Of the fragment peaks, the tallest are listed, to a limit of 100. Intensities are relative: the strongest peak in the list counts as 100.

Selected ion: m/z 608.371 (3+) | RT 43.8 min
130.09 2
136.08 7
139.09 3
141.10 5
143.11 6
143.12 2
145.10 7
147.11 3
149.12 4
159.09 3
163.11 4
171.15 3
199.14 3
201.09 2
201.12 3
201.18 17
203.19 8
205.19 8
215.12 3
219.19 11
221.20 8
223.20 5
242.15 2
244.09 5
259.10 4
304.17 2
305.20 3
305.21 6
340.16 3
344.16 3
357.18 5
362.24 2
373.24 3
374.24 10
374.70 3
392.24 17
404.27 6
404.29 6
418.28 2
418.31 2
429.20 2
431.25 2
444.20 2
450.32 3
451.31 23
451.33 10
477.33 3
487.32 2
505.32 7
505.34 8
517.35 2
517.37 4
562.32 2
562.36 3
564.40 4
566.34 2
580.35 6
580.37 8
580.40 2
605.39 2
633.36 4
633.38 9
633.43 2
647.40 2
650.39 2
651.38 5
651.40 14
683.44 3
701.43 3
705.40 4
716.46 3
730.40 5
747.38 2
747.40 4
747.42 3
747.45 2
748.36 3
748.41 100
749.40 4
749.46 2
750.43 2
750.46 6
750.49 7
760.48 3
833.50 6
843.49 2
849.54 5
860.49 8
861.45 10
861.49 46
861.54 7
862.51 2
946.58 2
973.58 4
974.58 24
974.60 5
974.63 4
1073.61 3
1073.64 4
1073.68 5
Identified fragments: 748.41 = b4; 861.49 = b5; 974.58 = b6; 451.31 = y1; 392.24 = b1; 651.40 = y3; 633.38 = b3; 580.37 = y2; 505.32 = b2; 833.50 = a5; 305.21 = intact tag; 750.46 = y4; 651.38 = y9-17^2; 849.54 = y5; 730.40 = b4-18; 1073.64 = b7; 199.14 = int. VV; 477.33 = a2; 487.32 = b2-18; 605.39 = a3; 946.58 = a6; 843.49 = b5-18; 242.15 = int. LQ
Putative peptide: [+304.2054]-SLQDLLVVAEK[+304.2054], 99%
Formula: C68[13C]14H143N19[15N]2O24 | Calculated monoisotopic mass: 1822.1025 Da | Explained intensity: 48% | Backbone bonds with an ion: 10 of 10 | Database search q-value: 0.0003 | Measured neutral mass: 1822.091 Da | Order not shown by the fragments: none

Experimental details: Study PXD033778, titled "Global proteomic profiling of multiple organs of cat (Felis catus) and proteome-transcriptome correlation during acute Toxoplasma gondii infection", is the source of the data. Organism of origin: Felis catus. Recorded for this sample: time: 7 days post-infection. Enzymatic digestion was performed using trypsin. The mass spectrometer used for acquisition was TripleTOF 5600.